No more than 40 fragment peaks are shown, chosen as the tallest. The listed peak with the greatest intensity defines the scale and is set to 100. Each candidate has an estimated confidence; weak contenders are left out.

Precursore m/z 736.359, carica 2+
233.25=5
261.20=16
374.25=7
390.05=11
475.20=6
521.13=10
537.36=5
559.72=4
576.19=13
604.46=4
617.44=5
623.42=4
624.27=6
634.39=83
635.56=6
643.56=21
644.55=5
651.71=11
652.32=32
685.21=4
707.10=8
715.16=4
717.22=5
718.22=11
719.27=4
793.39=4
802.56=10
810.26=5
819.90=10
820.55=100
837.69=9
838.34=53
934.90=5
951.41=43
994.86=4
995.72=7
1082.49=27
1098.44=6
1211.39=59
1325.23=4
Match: FLEMMWPYLNK
Match probability: 99%
Runners-up: none close
Mods: none | Elemental formula: C71H102N14O16S2 | Monoisotopic mass: 1470.7040 Da | Matched intensity: 75% | Cleavages seen: 7 of 10 | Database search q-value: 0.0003
Peak annotations: y(6) 820.55, y(5) 634.39, y(9) 1211.39, b(6) 838.34, y(7) 951.41, b(5) 652.32, y(8) 1082.49, y(2) or b(2) 261.20, b(3) 390.05, b(4) 521.13, y(3) 374.25, y(5) M+1 635.56, b(8) 1098.44, a(5) 624.27, y(5)-NH3 617.44, a(6) 810.26, y(4) 537.36, a(2) 233.25

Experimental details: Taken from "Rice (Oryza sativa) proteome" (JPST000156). The biological source of the sample is Oryza sativa. Experimental condition: material: undifferentiated cultured cells; extract: tryptic digest. Digest: trypsin. Acquisition was done on LTQ Orbitrap. MS2 resolution: low (0.5 m/z tolerance).